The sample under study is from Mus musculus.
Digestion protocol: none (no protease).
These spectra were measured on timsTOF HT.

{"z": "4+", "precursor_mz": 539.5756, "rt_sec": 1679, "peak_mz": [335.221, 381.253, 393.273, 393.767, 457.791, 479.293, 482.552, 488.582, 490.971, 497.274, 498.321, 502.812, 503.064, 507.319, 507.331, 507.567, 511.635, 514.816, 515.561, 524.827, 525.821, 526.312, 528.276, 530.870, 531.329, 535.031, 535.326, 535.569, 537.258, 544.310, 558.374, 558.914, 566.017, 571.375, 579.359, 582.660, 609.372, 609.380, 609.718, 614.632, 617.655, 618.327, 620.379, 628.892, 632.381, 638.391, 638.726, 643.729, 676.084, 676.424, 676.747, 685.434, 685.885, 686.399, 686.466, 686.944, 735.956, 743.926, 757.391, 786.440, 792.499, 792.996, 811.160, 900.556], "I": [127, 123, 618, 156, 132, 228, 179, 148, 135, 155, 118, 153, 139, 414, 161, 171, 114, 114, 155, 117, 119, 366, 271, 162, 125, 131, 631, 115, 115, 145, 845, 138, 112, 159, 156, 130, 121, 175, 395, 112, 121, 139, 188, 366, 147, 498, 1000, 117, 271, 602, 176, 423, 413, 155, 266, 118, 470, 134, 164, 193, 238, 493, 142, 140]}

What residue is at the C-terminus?
Residue: valine (V).

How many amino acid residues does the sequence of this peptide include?
Its length is 19 residues.

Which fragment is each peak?
mz,ion
335.221,y6-17^2
381.253,y10^3
393.273,y7^2
490.971,y13^3
498.321,y9-18^2
507.319,y18^4
507.331,y9^2
507.567,y18^4 iso1
535.326,precursor-17^4
558.374,y5
571.375,y10^2
609.380,y16^3
620.379,y11-17^2
628.892,y11^2
638.391,y17^3
638.726,y17^3 iso1
676.084,y18^3
676.424,y12-18^2
685.434,y12^2
685.885,b12^2
686.466,y6
735.956,y13^2
786.440,b7
792.499,y14^2
900.556,y8

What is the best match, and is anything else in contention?
  [+42.0106]-SLSNKLTLDKLDVKGKRVV 0.99